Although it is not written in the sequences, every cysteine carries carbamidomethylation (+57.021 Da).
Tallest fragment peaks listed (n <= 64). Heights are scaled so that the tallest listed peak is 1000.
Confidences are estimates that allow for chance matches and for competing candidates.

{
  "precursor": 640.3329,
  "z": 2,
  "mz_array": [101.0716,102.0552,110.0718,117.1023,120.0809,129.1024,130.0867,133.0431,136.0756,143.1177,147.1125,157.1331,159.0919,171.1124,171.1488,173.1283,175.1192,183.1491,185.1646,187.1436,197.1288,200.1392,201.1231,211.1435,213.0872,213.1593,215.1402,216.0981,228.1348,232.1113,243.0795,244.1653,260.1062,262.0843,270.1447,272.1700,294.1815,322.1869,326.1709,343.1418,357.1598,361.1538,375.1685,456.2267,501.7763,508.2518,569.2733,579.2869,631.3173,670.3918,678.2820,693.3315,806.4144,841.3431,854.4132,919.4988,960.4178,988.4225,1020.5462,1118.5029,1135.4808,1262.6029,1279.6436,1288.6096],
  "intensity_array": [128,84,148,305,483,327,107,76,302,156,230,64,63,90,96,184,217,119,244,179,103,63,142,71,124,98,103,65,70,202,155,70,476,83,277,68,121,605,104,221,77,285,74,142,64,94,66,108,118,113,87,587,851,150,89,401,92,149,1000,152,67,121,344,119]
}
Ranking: {"VCTIINAADFR": "90%"}
PTMs: only the fixed ones; Share of listed intensity explained: 58%; Bonds covered: 8 of 10; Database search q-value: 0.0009; Measured neutral mass: 1278.651 Da
Ion assignments: y9 = 1020.5462, y7 = 806.4144, y2 = 322.1869, y6 = 693.3315, immonium F = 120.0809, b2 = 260.1062, y8 = 919.4988, prec = 1279.6436, b3 = 361.1538, b3-18 = 343.1418, y1 = 175.1192, a2 = 232.1113, int TI-28 = 187.1436, b4-18 = 456.2267, prec-18(2+) = 631.3173, y5 = 579.2869, int TI-18 = 197.1288, int TI = 215.1402, y4 = 508.2518, int CT = 262.0843, int CTI-18 = 357.1598, immonium C(cam) = 133.0431, int CTI = 375.1685, int IN = 228.1348, y9-18(2+) = 501.7763, int IN-28 = 200.1392

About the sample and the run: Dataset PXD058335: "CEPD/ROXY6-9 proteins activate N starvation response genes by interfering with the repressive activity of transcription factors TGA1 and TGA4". Sample origin: Arabidopsis thaliana. Recorded for this sample: strain: Col-0; material: root; treatment: biotin 150 µM, 1 h; extract: streptavidin pull-down of biotinylated proteins. The digesting enzyme was trypsin. Tandem mass spectra were obtained on Q Exactive HF. The software merged each recognised isotope cluster into one peak at charge 1.